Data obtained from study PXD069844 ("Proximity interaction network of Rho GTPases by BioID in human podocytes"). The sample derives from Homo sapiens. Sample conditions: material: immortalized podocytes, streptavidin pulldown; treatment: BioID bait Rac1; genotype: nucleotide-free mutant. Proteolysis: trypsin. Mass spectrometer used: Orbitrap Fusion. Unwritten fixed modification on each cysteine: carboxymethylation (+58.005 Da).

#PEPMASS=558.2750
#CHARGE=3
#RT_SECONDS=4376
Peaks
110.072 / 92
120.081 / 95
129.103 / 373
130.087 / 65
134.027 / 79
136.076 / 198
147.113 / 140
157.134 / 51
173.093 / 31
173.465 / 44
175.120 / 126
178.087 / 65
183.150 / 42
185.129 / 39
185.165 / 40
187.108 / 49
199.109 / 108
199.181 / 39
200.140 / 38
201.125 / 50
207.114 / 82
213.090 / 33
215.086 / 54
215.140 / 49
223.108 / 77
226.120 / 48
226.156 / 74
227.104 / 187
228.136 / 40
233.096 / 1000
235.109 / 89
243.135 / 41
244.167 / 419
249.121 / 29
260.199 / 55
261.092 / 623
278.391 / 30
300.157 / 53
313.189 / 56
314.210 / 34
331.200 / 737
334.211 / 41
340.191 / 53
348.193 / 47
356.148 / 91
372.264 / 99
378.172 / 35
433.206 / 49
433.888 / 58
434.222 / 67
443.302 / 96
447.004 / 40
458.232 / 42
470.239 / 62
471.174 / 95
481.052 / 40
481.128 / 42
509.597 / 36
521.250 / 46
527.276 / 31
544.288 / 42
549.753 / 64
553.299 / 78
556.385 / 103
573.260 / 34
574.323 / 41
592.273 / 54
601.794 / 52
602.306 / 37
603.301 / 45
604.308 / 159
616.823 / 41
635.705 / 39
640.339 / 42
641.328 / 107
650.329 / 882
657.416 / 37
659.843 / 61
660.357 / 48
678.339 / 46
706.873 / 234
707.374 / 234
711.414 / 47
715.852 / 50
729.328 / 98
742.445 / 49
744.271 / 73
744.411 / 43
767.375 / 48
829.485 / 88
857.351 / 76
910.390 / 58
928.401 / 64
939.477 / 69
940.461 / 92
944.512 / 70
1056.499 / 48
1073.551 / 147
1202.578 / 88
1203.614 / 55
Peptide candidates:
#1 CVLPEEDSGELAKPK (99%)
Explained intensity: 58%
Backbone bonds with an ion: 12 of 14
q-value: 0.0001
Protein: Serine-threonine kinase receptor-associated protein (STRAP, Q9Y3F4)
Protein's organism: Homo sapiens
Neutral mass: 1671.803 Da
Ions assigned: a2 = 233.096 | y12++ = 650.329 | b2 = 261.092 | y2 = 244.167 | y1-H2O = 129.103 | y13++ = 706.873 | y13++ isotope = 707.374 | internal PE = 227.104 | y10 = 1073.551 | y1 = 147.113 | internal PE-CO = 199.109 | y12-H2O++ = 641.328 | y5 = 556.385 | y3 = 372.264 | y4 = 443.302 | internal PEED = 471.174 | internal PEE = 356.148 | y8 = 829.485 | y11 = 1202.578 | a1 = 134.027 | y2-H2O = 226.156 | y9 = 944.512 | y12+++ isotope = 434.222 | y1-NH3 = 130.087 | y12+++ = 433.888 | internal LPE = 340.191 | internal GEL = 300.157 | y11++ = 601.794 | internal LA-CO = 157.134 | internal EL-CO = 215.140 | y7 = 742.445 | y6-H2O++ = 334.211 | internal EL = 243.135 | internal LA = 185.129 | internal AK = 200.140